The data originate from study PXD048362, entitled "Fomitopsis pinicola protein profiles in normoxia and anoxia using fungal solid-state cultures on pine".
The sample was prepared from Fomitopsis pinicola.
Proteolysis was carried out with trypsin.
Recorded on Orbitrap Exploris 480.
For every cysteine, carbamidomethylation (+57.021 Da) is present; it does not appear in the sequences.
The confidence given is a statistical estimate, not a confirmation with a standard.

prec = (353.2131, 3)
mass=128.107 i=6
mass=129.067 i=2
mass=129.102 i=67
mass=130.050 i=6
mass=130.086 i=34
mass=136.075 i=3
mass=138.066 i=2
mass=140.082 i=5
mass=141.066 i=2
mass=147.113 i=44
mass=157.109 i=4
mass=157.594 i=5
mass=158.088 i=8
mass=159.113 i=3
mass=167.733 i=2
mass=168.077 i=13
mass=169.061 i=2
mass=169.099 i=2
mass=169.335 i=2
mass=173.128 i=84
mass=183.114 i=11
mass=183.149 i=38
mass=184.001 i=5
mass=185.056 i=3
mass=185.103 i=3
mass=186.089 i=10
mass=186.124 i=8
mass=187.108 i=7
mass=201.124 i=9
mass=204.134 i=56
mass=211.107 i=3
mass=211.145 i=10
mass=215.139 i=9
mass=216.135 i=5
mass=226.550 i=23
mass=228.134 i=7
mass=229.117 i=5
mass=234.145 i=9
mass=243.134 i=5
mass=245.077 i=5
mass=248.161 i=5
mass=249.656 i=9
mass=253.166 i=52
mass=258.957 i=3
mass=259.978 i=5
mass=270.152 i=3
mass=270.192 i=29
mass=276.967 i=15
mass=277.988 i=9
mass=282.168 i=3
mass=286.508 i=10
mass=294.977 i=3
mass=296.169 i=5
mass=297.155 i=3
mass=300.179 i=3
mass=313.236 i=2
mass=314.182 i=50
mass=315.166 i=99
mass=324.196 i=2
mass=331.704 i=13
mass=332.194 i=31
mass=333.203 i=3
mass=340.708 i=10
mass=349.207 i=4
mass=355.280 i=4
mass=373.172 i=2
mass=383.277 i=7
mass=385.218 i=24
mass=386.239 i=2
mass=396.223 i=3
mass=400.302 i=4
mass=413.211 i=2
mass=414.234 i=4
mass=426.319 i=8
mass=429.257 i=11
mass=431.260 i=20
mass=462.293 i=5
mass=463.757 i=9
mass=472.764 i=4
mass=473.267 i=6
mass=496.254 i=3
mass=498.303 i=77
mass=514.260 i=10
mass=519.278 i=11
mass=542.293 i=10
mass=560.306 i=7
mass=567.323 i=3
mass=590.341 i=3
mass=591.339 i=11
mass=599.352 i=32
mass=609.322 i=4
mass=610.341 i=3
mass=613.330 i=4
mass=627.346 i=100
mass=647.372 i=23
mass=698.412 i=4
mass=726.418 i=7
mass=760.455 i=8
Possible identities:
* SIPIKADVSK - 99%
Mods: none
Mass error: -0.4 ppm
Bonds covered: 6 of 9
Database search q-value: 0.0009
Residues the ladder does not order: S1-I2, A6-V8
Fragment assignments:
  147.11 y1 +K
  234.15 y2 +S
  519.28 y5 +ADV
  647.37 y6 +K
  760.46 y7 +I
  429.26 y8^2+ +P
  286.51 y8^3+
  201.12 b2 +SI
  129.10 y1-H2O
  130.09 y1-NH3
  216.14 y2-H2O
  183.11 b2-H2O
  173.13 a2